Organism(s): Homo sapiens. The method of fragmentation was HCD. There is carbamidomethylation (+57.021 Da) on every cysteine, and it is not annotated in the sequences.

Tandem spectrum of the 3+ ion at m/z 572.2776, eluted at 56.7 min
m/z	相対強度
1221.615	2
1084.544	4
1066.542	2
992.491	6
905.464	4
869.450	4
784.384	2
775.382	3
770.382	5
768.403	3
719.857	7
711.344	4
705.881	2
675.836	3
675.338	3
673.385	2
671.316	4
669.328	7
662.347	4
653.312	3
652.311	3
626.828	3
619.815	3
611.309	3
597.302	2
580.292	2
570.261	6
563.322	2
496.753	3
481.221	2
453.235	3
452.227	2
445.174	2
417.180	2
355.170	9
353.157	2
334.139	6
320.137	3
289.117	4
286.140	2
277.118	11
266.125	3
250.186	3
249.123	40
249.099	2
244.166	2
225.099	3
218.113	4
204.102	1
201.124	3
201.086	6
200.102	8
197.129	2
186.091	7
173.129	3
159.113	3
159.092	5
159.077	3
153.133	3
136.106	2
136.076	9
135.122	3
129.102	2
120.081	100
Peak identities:
120.081 → imm(F)
173.129 → internal LS-CO
200.102 → y2-H2O
201.086 → y2-NH3
201.124 → internal LS
218.113 → y2
225.099 → internal SH
249.123 → a2
266.125 → internal QH
277.118 → b2
334.139 → internal N(+0.98)AF
353.157 → internal SQH
355.170 → y3
445.174 → b4-H2O
452.227 → internal VSQH
453.235 → y8^2
496.753 → y9^2
570.261 → y5
626.828 → y11^2
652.311 → y6-NH3
662.347 → y12^2
669.328 → y6
711.344 → y13-NH3^2
719.857 → y13^2
768.403 → y7
775.382 → y14-H2O^2
784.384 → y14^2
905.464 → y8
992.491 → y9
Best hit: FEN(+0.98)AFLSHVVSQHQA
ID confidence: 99%
PTMs: deamidation on N3; Theoretical neutral mass: 1713.8111 Da; Mass error: -0.1 ppm; Bonds covered: 11 of 14; Source protein: ATP synthase F(1) complex subunit alpha, mitochondrial (ATP5F1A, P25705); Residues: 507-521; Taxon: Homo sapiens